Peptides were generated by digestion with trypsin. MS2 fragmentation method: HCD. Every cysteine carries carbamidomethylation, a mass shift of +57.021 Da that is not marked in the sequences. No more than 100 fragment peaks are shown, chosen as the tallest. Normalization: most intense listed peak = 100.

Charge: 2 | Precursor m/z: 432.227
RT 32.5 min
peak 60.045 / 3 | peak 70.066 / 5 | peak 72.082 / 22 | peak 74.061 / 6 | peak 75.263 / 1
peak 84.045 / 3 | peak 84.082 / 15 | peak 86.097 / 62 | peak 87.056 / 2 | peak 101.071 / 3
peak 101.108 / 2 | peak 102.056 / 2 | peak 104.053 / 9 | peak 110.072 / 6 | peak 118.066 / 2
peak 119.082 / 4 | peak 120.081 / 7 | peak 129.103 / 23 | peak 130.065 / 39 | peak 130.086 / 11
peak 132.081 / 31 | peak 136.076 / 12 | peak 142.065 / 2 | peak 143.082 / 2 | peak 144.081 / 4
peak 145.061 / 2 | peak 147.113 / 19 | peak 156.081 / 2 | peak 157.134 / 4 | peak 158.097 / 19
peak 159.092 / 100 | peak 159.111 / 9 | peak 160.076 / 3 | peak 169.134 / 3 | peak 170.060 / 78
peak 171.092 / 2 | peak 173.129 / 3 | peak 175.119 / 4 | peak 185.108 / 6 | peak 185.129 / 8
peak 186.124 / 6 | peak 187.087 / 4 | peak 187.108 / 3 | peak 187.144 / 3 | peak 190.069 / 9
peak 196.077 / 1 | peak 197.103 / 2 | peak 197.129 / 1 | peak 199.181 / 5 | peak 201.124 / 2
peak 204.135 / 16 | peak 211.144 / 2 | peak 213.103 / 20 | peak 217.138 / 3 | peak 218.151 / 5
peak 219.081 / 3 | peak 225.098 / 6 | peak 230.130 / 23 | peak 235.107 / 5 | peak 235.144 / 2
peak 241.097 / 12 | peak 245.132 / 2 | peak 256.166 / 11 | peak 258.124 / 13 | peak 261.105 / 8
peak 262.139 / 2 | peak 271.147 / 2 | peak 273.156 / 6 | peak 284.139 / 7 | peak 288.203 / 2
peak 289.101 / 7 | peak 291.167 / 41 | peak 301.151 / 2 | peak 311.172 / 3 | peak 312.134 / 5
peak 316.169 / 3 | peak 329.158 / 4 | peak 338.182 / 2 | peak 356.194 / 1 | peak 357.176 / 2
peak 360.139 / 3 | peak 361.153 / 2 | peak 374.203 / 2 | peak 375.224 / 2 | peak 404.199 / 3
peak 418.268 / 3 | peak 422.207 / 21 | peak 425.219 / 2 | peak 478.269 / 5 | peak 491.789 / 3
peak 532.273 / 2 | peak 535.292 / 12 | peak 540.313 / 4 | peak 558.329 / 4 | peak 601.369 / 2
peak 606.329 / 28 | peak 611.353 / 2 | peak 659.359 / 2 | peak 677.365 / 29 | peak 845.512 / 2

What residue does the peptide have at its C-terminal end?
Residue: lysine (K).

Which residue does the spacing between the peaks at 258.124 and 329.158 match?
The spacing of 71.034 matches alanine (A), whose residue mass is 71.037.

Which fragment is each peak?
147.11 -> y1 | 204.14 -> y2 | 291.17 -> y3 | 422.21 -> y4 | 535.29 -> y5 | 606.33 -> y6 | 677.37 -> y7 | 258.12 -> b2 | 329.16 -> b3 | 129.10 -> y1-H2O | 130.09 -> y1-NH3 | 186.12 -> y2-H2O | 187.11 -> y2-NH3 | 273.16 -> y3-H2O | 404.20 -> y4-H2O | 659.36 -> y7-H2O | 230.13 -> a2 | 143.08 -> int. AA | 145.06 -> int. SG | 157.13 -> int. AL-CO | 185.13 -> int. AL | 217.14 -> int. LM-CO | 219.08 -> int. MS | 245.13 -> int. LM | 256.17 -> int. AAL | 316.17 -> int. ALM | 60.05 -> Imm-S | 84.08 -> Imm-K-NH3 | 86.10 -> Imm-L/I | 101.11 -> Imm-K | 104.05 -> Imm-M | 159.09 -> Imm-W

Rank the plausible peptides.
WAALMSGK, 0.99

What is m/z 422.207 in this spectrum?
For m/z 422.207, the assignment is y4: the last 4 residues (MSGK), charge 1+.

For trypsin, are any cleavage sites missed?
It has none.